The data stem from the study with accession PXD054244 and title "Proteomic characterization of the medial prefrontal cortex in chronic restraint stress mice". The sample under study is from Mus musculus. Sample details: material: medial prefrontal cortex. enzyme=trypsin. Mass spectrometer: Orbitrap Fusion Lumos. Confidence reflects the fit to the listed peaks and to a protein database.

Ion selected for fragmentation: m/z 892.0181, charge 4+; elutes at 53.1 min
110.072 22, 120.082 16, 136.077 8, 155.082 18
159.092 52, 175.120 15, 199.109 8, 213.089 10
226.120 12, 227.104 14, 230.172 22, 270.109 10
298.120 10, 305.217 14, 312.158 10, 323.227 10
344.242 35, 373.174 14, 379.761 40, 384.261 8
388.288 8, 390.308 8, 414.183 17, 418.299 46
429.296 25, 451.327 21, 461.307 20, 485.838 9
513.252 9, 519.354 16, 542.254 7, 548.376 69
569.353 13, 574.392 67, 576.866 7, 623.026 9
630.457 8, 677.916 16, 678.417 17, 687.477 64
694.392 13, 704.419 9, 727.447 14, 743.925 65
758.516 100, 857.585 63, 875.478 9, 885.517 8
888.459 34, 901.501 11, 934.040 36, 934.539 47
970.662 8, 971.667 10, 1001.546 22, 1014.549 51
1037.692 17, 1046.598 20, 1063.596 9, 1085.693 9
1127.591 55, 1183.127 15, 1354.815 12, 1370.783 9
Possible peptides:
- (tmtpro)-GVLIAVLDTGVDPGAPGM(ox)QVTTDGK(tmtpro)PK(tmtpro), probability 55%
- (tmtpro)-GVLIAVLDTGVDP(ox)GAPGMQVTTDGK(tmtpro)PK(tmtpro), probability 30%
These differ only in where the modification sits.
Identified fragments (best match): 451.33 (y1); 548.38 (y2); 1037.69 (y4); 519.35 (y4^2); 576.87 (y5^2); 1354.82 (y7); 677.92 (y7^2); 727.45 (y8^2); 461.31 (b2); 574.39 (b3); 687.48 (b4); 758.52 (b5); 857.59 (b6); 970.66 (b7); 1085.69 (b8); 226.12 (internal PGA); 270.11 (internal DPG); 312.16 (internal VDP); 373.17 (internal DTGV); 305.22 (tag ion); 678.42 (y7^2 M+1); 971.67 (b7 M+1)